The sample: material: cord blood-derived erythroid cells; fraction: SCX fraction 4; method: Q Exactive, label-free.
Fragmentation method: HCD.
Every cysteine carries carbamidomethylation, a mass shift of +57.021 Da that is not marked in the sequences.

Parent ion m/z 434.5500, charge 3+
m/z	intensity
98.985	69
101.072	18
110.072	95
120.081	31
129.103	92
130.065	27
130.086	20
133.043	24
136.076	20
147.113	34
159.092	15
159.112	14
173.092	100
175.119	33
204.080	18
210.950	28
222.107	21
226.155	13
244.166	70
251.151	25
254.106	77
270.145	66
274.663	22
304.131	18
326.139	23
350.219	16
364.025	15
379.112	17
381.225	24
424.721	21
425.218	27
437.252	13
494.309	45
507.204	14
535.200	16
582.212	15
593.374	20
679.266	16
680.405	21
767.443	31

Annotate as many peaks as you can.
H immonium (110.072), y1-18 (129.103), y1-17 (130.086), a1 (133.043), y1 (147.113), a2 (204.080), y2-18 (226.155), y2 (244.166), int M[+15.9949]GV (304.131), int VIH (350.219), b3 (379.112), y3 (381.225), int SVIH (437.252), y4 (494.309), a5 (507.204), b5 (535.200), y5 (593.374), y6 (680.405), y7 (767.443)

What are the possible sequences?
1) CAM[+15.9949]GVSSVIHPK (confidence 99%)

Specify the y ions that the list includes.
y1, y2, y3, y4, y5, y6 and y7.

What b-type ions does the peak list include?
b3 and b5.

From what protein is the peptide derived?
Oxygen-dependent coproporphyrinogen-III oxidase, mitochondrial (CPOX, P36551), residues 239 to 250.